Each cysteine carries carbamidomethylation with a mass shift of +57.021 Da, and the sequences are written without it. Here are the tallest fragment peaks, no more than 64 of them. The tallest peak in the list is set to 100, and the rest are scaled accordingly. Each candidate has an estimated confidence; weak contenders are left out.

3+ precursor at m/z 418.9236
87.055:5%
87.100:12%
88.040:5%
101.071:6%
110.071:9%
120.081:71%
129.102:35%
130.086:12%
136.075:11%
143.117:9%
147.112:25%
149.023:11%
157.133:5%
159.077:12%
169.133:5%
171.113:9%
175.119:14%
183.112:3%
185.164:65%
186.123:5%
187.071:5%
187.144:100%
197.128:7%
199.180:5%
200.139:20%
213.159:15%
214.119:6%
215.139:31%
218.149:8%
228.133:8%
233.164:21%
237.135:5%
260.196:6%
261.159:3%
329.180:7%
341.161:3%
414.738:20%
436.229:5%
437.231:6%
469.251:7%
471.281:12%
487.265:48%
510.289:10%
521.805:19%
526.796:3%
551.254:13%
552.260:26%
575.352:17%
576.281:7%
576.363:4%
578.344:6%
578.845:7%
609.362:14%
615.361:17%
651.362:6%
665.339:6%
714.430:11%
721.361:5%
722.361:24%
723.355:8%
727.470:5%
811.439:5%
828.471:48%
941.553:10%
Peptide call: VLTINVKPGWK, 99%
PTMs: none
Calculated monoisotopic mass: 1253.7496 Da
Error: -0.5 ppm
Matched intensity: 39%
Bonds covered: 8 of 10
Organism: Nasonia vitripennis
Order not shown by the fragments: P8-W10
Matched peaks:
| m/z | ion |
|---|---|
| 147.112 | y1 |
| 487.265 | y4 |
| 615.361 | y5 |
| 714.430 | y6 |
| 828.471 | y7 |
| 414.738 | y7++ |
| 941.553 | y8 |
| 471.281 | y8++ |
| 521.805 | y9++ |
| 578.344 | y10++ |
| 213.159 | b2 |
| 129.102 | y1-H2O |
| 130.086 | y1-NH3 |
| 811.439 | y7-NH3 |
| 185.164 | a2 |
| 329.180 | internal TIN |
| 341.161 | internal PGW |
| 87.055 | immonium N |
| 578.845 | y10++ iso1 |

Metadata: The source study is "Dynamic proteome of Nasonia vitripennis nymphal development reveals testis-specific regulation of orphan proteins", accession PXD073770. Species: Nasonia vitripennis. Protein cleavage by trypsin. Source instrument: Q Exactive HF.